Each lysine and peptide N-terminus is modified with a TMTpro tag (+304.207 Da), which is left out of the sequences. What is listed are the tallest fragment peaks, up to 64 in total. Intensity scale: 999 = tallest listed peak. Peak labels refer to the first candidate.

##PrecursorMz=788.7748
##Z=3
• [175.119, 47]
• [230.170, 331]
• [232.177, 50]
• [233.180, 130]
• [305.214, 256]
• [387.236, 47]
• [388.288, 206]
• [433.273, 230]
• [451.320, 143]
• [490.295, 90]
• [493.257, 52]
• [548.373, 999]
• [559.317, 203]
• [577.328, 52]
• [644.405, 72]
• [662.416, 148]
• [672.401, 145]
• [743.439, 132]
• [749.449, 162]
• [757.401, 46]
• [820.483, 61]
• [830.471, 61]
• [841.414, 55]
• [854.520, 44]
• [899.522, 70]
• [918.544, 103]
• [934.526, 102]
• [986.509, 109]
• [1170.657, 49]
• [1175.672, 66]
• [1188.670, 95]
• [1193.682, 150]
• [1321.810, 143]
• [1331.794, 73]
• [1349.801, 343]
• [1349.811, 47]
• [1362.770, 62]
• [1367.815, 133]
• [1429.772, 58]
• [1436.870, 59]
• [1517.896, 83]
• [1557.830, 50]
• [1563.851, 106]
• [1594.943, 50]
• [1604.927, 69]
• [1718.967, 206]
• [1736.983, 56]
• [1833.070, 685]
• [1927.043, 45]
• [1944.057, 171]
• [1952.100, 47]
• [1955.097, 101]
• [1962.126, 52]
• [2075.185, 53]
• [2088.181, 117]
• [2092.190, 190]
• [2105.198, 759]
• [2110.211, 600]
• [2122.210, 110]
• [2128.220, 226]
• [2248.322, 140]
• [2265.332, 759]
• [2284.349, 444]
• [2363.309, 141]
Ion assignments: y1+ = 451.320, y2+ = 548.373, y3+ = 662.416, y4+ = 749.449, y5+ = 820.483, y8+ = 1436.870, y10+ = 1594.943, y11++ = 854.520, b1+ = 433.273, b2+ = 490.295, b5+ = 841.414, y3-H2O+ = 644.405, y6-H2O+ = 899.522, b3-H3PO4+ = 559.317, b4-H3PO4+ = 672.401, b5-H3PO4+ = 743.439, b6-H3PO4+ = 830.471, b8-H3PO4+ = 1349.801, b8-H2O+ = 1429.772, b10-H3PO4+ = 1517.896, b11-H3PO4+ = 1604.927, b12-H3PO4+ = 1718.967, cleaved tag = 305.214
Call: QGS[Phospho]LASSKPASNPK
Confidence in the match: 99%
Modifications: phosphorylation on S3 | Theoretical neutral mass: 2363.3032 Da | Error: -0.2 ppm | Explained intensity: 35% | Bonds covered: 11 of 13 | Species: Homo sapiens | Precursor neutral mass: 2363.303 Da | Residues the ladder does not order: S7-P9

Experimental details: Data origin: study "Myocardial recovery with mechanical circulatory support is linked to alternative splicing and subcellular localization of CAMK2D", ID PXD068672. The biological material was derived from Homo sapiens. Conditions of this sample: material: left ventricular myocardium. The sample was digested using trypsin. These spectra were measured on Q Exactive HF-X. Where isotope peaks gave a fragment's charge, it was converted to its singly charged m/z.